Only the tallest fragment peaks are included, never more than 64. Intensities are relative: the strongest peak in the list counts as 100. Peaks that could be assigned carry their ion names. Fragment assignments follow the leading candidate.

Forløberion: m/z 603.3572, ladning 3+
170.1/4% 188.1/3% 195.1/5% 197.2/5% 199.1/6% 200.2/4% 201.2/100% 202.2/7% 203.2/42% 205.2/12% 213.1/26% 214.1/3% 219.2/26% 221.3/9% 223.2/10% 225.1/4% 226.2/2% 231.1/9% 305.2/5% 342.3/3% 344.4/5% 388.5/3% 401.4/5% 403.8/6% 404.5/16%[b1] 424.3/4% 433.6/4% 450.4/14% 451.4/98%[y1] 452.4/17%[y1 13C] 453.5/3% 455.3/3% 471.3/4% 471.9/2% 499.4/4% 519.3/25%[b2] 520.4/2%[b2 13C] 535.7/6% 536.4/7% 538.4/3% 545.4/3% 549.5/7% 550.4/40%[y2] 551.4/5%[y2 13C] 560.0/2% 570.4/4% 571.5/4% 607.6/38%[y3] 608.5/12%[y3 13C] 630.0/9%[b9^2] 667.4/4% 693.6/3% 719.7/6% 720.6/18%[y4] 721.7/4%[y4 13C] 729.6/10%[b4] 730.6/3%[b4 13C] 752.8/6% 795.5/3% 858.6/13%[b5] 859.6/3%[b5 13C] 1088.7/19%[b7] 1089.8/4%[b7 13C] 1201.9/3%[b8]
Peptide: [iTRAQ8plex]-VDPLETEIGVK[iTRAQ8plex]
Confidence in the match: 99%
Molecular formula: C67[13C]14H138N18[15N]2O25
Mass error: -3.0 ppm
Residues the ladder does not order: P3-L4, T6-E7

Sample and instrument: The sample was obtained from Rattus rattus. Sample details: material: INS-1E insulinoma cells; strain: INS-1E. Proteins were cut into peptides with trypsin. The spectra come from LTQ Orbitrap Velos, and fragmentation was by CID. Low-resolution MS/MS; allow 0.5 m/z on fragment masses.